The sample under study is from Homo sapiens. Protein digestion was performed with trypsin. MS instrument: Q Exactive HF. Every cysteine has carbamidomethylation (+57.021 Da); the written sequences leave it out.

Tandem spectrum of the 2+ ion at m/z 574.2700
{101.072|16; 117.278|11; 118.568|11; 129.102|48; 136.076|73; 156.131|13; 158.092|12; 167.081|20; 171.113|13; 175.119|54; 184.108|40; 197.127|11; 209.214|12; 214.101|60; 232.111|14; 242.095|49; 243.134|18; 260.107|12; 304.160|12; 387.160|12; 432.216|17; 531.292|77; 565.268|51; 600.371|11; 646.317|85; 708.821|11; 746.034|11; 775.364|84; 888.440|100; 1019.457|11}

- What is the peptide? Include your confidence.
  QMLEDVQER (prob. 90%)

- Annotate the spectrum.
  888.440 y7
646.317 y5
775.364 y6
531.292 y4
175.119 y1
565.268 precursor-H2O++
242.095 b2-H2O
243.134 int LE
432.216 y3
101.072 a1
232.111 a2
158.092 y1-NH3
304.160 y2
260.107 b2

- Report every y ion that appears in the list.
  y1, y2, y3, y4, y5, y6 and y7.

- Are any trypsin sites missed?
  It has none.

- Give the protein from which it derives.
  Conserved oligomeric Golgi complex subunit 3 (COG3, Q96JB2), residues 455 to 463.

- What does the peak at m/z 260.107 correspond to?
  Peak at m/z 260.107, assigned b2: the first 2 residues (QM), charge 1+.